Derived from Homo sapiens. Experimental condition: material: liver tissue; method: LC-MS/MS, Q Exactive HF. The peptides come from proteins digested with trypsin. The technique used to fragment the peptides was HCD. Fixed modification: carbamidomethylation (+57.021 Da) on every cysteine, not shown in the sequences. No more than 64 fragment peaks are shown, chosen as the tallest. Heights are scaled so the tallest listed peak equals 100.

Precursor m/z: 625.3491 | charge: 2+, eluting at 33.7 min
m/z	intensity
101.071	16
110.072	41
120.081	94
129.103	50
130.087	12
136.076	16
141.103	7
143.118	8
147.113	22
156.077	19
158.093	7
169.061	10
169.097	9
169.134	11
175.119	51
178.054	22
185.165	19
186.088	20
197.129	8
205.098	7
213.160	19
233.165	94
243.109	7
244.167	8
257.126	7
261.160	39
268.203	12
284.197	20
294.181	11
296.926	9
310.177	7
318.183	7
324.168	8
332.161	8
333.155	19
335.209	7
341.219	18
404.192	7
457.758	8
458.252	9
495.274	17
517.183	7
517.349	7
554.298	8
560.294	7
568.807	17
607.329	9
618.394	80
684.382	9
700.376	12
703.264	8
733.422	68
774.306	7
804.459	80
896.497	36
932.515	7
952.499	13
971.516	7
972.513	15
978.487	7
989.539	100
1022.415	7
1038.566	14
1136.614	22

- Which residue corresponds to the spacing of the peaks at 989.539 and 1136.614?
  Gap: 147.075 | Match: phenylalanine (F) | Residue mass: 147.068

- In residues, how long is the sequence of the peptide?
  11 amino acid residues.

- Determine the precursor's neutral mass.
  The calculation (m/z − 1.00728) × 2 returns 1248.684 Da.

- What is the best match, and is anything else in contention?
  IFGQAN[+0.9840]TTLKR - firm

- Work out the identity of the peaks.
  989.539 -> y9 | 120.081 -> immonium F | 233.165 -> a2 | 618.394 -> y5 | 804.459 -> y7 | 733.422 -> y6 | 175.119 -> y1 | 261.160 -> b2 | 1136.614 -> y10 | 186.088 -> internal GQ | 333.155 -> internal FGQ | 568.807 -> y10++ | 495.274 -> y9++ | 101.071 -> immonium Q | 972.513 -> y9-NH3 | 458.252 -> y8-NH3++ | 457.758 -> y8-H2O++ | 205.098 -> internal FG | 517.349 -> y4 | 404.192 -> internal FGQA | 560.294 -> y10-NH3++ | 158.093 -> y1-NH3 | 318.183 -> b3 | 932.515 -> y8 | 257.126 -> internal GQA
Probable second peptide in the scan: LVAAPVATANPAR/2 at m/z 625.87, with 213.160 -> b2 | 284.197 -> b3 | 700.376 -> y7 | 896.497 -> y9 | 1038.566 -> y11